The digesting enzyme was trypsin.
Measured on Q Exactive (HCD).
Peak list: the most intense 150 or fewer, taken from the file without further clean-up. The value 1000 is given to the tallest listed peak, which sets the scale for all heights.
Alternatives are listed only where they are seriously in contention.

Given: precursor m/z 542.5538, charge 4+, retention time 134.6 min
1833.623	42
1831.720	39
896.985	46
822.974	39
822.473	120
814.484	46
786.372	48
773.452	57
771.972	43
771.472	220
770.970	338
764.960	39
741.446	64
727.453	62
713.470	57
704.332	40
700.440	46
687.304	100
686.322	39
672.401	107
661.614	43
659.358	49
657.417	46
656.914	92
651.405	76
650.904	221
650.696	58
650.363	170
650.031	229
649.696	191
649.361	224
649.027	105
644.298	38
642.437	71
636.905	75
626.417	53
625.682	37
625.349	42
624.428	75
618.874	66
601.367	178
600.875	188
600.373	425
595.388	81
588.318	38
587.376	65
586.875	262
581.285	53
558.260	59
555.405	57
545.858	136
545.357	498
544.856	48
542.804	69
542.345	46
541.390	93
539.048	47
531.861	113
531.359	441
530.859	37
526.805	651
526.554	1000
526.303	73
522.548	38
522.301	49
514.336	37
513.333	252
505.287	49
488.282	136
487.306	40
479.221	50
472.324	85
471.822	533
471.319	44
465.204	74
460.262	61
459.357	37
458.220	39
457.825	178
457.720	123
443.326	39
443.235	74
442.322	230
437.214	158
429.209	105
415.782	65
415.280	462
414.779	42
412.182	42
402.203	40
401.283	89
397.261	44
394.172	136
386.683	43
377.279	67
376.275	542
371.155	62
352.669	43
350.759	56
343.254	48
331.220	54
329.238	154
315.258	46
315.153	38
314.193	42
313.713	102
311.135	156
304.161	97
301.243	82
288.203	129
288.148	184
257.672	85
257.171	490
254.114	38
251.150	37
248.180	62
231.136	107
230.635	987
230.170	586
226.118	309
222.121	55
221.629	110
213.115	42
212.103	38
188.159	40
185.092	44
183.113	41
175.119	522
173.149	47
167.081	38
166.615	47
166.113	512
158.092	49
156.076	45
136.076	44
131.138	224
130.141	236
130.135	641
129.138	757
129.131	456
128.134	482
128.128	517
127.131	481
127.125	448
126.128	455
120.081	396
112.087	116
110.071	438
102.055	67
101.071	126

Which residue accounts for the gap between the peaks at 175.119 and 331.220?
Gap of 156.101 observed, consistent with residue mass 156.101 for arginine (R).

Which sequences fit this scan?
{"[TMT6plex]-LK[TMT6plex]EIFM[Oxidation]QVEDERR": "99%"}

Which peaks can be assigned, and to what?
Q immonium	101.071
E immonium	102.055
R-NH3 immonium	112.087
F immonium	120.081
tag reporter	126.128
tag reporter	127.125
tag reporter	127.131
tag reporter	128.128
tag reporter	128.134
tag reporter	129.131
tag reporter	129.138
tag reporter	130.135
tag reporter	130.141
tag reporter	131.138
y1-NH3	158.092
y2²⁺	166.113
y2²⁺ M+1	166.615
y1	175.119
y3-H2O²⁺	221.629
y3-NH3²⁺	222.121
intact tag	230.170
y3²⁺	230.635
y3²⁺ M+1	231.136
y4²⁺	288.148
y2-NH3	314.193
a1	315.258
y2	331.220
b1	343.254
b2²⁺	350.759
y5²⁺	352.669
y6²⁺	402.203
b3²⁺	415.280
b3²⁺ M+1	415.782
y3-NH3	443.235
y7-NH3²⁺	457.720
y7-NH3²⁺ M+1	458.220
y3	460.262
b4²⁺	471.822
b4²⁺ M+1	472.324
parent-CH4SO⁴⁺	526.554
parent-CH4SO⁴⁺ M+1	526.805
b5²⁺	545.357
b5²⁺ M+1	545.858
y4-NH3	558.260
b6²⁺	618.874
y5-H2O	686.322
y5-NH3	687.304
y5	704.332
y6-NH3	786.372
Probably mixed in: [TMT6plex]-VLVADK[TMT6plex]DLLDLHK[TMT6plex] (4+), giving y1 376.275, b2 442.322, y2 513.333, b3 541.390, y3 626.417, b5 727.453, y4 741.446